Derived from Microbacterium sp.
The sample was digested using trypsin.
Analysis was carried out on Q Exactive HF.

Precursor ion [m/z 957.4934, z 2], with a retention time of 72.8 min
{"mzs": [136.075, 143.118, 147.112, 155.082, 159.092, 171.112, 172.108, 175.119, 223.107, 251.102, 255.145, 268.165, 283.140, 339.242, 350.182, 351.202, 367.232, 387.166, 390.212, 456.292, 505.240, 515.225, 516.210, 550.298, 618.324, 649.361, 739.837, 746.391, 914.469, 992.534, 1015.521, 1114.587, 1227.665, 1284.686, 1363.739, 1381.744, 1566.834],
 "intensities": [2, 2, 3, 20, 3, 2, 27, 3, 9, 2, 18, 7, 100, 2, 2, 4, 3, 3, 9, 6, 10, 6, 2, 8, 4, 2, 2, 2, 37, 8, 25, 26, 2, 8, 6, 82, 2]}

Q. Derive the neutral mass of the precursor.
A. 1912.972 Da. Working: subtract the proton mass 1.00728 from the m/z, then multiply by 2.

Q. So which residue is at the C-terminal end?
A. Lysine, K.

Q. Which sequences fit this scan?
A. SYPGQPGIVTPAQIDGWK
Confidence: secure, 99%

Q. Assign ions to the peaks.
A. 147.112 -> y1+; 390.212 -> y3+; 505.240 -> y4+; 618.324 -> y5+; 746.391 -> y6+; 914.469 -> y8+; 1015.521 -> y9+; 1114.587 -> y10+; 1227.665 -> y11+; 1284.686 -> y12+; 1381.744 -> y13+; 1566.834 -> y15+; 251.102 -> b2+; 1363.739 -> y13-H2O+; 387.166 -> b4-H2O+; 515.225 -> b5-H2O+; 516.210 -> b5-NH3+; 223.107 -> a2+; 143.118 -> int(GI-CO); 155.082 -> int(PG); 171.112 -> int(GI); 268.165 -> int(PGI); 283.140 -> int(PGQ); 367.232 -> int(PGIV); 550.298 -> int(PGQPGI); 136.075 -> immonium Y; 159.092 -> immonium W

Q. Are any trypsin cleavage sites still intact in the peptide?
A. No missed cleavages.

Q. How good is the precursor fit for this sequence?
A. From the calculated m/z, 957.4914, an error of +2.1 ppm follows.